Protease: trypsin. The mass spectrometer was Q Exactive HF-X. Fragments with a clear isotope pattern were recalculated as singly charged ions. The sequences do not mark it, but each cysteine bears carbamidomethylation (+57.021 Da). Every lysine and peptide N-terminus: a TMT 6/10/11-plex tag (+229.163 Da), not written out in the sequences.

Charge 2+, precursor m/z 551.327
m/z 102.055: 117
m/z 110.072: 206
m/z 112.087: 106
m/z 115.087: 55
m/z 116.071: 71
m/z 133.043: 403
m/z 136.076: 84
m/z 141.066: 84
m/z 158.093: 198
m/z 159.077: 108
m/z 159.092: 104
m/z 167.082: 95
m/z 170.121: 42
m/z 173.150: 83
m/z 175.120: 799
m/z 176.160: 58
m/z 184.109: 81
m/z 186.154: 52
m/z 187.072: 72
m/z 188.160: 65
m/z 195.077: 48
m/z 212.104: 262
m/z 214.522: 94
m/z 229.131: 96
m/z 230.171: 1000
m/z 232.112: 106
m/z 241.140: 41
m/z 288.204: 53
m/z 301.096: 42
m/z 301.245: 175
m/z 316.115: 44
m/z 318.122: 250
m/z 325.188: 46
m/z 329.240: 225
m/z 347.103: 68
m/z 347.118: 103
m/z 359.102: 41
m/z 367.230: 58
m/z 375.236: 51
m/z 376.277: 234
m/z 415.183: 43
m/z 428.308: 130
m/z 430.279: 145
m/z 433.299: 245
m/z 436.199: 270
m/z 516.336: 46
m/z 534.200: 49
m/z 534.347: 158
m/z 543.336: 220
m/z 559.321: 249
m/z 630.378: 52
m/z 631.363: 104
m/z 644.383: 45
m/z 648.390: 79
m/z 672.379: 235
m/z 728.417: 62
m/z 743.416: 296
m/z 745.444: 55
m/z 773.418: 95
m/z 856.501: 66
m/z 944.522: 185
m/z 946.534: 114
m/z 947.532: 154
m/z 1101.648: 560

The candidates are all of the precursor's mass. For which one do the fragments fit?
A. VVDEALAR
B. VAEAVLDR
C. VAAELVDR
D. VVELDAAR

Final answer: A, VVDEALAR.

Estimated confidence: almost certain
Peak assignments: 175.120 [y(1)] | 430.279 [y(4)] | 559.321 [y(5)] | 773.418 [y(7)] | 329.240 [b(1)] | 428.308 [b(2)] | 543.336 [b(3)] | 672.379 [b(4)] | 743.416 [b(5)] | 856.501 [b(6)] | 158.093 [y(1)-NH3] | 229.131 [y(2)-NH3] | 301.245 [a(1)] | 644.383 [a(4)] | 1101.648 [precursor] | 316.115 [internal DEA] | 415.183 [internal VDEA] | 102.055 [imm. E] | 112.087 [imm. R-NH3] | 230.171 [whole tag]